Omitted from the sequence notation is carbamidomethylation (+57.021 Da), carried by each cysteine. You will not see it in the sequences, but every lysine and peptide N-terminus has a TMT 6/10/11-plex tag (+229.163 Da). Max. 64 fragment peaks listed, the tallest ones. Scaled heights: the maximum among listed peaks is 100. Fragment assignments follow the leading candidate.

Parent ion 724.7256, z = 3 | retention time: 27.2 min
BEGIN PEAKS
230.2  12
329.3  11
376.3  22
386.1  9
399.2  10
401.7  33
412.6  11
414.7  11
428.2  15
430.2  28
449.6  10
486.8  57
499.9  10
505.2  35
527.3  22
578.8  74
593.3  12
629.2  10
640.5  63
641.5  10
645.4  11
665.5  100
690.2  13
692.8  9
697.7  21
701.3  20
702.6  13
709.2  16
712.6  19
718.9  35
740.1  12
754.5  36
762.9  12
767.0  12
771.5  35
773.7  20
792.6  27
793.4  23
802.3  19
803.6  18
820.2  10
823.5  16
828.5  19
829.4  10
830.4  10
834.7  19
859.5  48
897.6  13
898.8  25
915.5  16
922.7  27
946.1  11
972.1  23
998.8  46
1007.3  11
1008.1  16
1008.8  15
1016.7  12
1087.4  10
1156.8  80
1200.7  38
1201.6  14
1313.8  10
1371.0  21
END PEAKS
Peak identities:
y1 376.3
y2 505.2
y3 665.5
y4 802.3
y4 2+ 401.7
y5 859.5
y6 2+ 486.8
y7 1087.4
y8 1156.8
y8 2+ 578.8
y9 2+ 629.2
y11 2+ 701.3
y12 2+ 767.0
y13 2+ 823.5
y15 2+ 922.7
b1 329.3
b2 428.2
b3 527.3
b4 640.5
b5 771.5
b6 828.5
b7 915.5
b8 1016.7
b10 1200.7
b11 1313.8
b12 1371.0
b13 2+ 754.5
b14 2+ 834.7
b7-H2O 897.6
b8-H2O 2+ 499.9
precursor-H2O 3+ 718.9
b4 13C 641.5
b6 13C 829.4
b10 13C 1201.6
Interpretation: VVVLMGSTS[-18.0106]DLGHCEK
Chance of being right: 60%
Competing matches: VVVLMGSTSD[-18.0106]LGHCEK (prob. 20%); VVVLMGST[-18.0106]SDLGHCEK (prob. 10%)
The doubt is over which residue is modified.
From protein: Bifunctional phosphoribosylaminoimidazole carboxylase/phosphoribosylaminoimidazole succinocarboxamide synthetase (PAICS, P22234); Protein positions: 268-283; Taxon: Homo sapiens; Neutral mass: 2171.155 Da

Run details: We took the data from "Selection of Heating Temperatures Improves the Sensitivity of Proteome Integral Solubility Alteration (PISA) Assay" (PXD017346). Species of origin: Homo sapiens. Recorded for this sample: material: cell line lysate. The protease here was trypsin. Precursors were fragmented using CID; instrument: Orbitrap Fusion. Fragment m/z values are accurate only to about 0.5.